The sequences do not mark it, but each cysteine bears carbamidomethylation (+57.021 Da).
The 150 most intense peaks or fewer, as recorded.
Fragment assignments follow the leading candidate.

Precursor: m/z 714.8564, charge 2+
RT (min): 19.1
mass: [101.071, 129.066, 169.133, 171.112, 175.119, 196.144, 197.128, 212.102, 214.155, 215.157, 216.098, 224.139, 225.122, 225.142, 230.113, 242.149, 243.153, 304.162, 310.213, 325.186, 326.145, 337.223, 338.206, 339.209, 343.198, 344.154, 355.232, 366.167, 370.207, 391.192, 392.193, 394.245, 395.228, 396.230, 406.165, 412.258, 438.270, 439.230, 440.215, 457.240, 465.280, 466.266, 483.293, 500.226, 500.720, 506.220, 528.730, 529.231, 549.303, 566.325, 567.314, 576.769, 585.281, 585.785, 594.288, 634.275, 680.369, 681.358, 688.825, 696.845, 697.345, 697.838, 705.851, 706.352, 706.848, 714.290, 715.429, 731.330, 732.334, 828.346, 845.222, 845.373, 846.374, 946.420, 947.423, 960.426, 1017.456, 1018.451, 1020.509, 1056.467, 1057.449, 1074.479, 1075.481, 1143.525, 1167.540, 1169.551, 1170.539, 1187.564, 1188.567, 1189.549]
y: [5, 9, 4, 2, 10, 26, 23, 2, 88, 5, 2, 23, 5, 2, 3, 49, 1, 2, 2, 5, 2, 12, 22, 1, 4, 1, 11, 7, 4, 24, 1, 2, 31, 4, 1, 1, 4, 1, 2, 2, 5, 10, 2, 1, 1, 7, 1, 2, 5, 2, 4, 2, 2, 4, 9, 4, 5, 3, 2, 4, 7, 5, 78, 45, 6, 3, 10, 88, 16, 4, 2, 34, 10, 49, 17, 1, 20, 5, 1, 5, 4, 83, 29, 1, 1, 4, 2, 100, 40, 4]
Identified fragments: y11 = 1187.56; a2 = 214.16; y6 = 731.33; y10 = 1074.48; precursor-H2O++ = 705.85; y8 = 946.42; b2 = 242.15; precursor-H2O++ isotope = 706.35; y11 isotope = 1188.57; y7 = 845.37; b4-NH3 = 395.23; y10 isotope = 1075.48; y3 = 391.19; b2-H2O = 224.14; b3-NH3 = 338.21; y9 = 1017.46; y8 isotope = 947.42; y6 isotope = 732.33; b3-H2O = 337.22; b3 = 355.23; y1 = 175.12; b5-NH3 = 466.27; y7 isotope = 846.37; int. GA = 129.07; y11++ = 594.29; y6++ = 366.17; y4 = 506.22; precursor-H2O++ 2nd isotope = 706.85; b7-H2O = 680.37; a1 = 101.07; b2-NH3 = 225.12; a2 isotope = 215.16; y10-H2O = 1056.47; b5-H2O = 465.28; y9 isotope = 1018.45; b4-NH3 isotope = 396.23; b6-NH3 = 567.31; y11-H2O = 1169.55; int. LGAT = 343.20; y10-NH3 = 1057.45; y5 = 634.28; y7-NH3 = 828.35; int. GAT = 230.11; b7-NH3 = 681.36; int. NP = 212.10; int. LG = 171.11; b5 = 483.29; y11-NH3 = 1170.54; b4-H2O = 394.25; y2 = 304.16; y10-NH3++ = 529.23; int. TN = 216.10; b6-H2O = 566.33; b2-H2O isotope = 225.14; y11-H2O++ = 585.28; b10-H2O = 1020.51; y9-H2O++ = 500.23; b2 isotope = 243.15; y9-NH3++ = 500.72; y3 isotope = 392.19; b3-NH3 isotope = 339.21; b4 = 412.26; int. GATN = 344.15
Call: QILGATNPQDSER (confident)
Chemical formula: C58H97N19O23
Precursor error: -1.6 ppm
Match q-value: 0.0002
Observed mass: 1427.698 Da

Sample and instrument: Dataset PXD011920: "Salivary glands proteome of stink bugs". The sample: material: salivary glands (mature females); extract: soluble protein, trypsin digest. Digestion of the proteins employed trypsin. Mass spectrometer: Q Exactive Plus.